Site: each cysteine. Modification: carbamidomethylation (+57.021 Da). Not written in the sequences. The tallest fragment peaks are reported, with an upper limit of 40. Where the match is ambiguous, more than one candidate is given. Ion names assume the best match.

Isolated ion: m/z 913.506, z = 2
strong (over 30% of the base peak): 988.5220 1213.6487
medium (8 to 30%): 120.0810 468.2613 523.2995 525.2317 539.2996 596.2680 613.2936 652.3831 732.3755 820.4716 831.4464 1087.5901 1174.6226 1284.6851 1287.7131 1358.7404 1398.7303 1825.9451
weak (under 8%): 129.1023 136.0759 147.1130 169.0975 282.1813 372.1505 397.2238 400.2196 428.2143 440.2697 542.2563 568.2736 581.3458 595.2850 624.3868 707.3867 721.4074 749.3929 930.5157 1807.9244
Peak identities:
ion	m/z
y5	523.2995
y7 +PE	749.3929
y10 +PAA	988.5220
y11 +V	1087.5901
y12 +S	1174.6226
y13 +L	1287.7131
y14 +A	1358.7404
b2 +AP	169.0975
b3 +L	282.1813
b4 +W	468.2613
b5 +A	539.2996
b6 +L	652.3831
y7-NH3	732.3755
b7-H2O	721.4074
b8-H2O	820.4716
a4	440.2697
a6	624.3868
PLW internal	397.2238
PLWAL internal	581.3458
Candidate: APLWALSVPAAPEPGPPR, 90%
Molecular formula: C86H132N22O22
Calculated mass: 1824.9887 Da
Matched intensity: 48%
Backbone bonds with an ion: 9 of 17
Neutral mass: 1824.997 Da

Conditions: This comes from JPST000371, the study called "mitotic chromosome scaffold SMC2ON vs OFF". The sample originates from Gallus gallus. Sample details: material: mitotic chromosome scaffold; silac mix: SMC2 on versus SMC2 off. Cleavage enzyme: trypsin. The instrument used was LTQ Orbitrap Velos.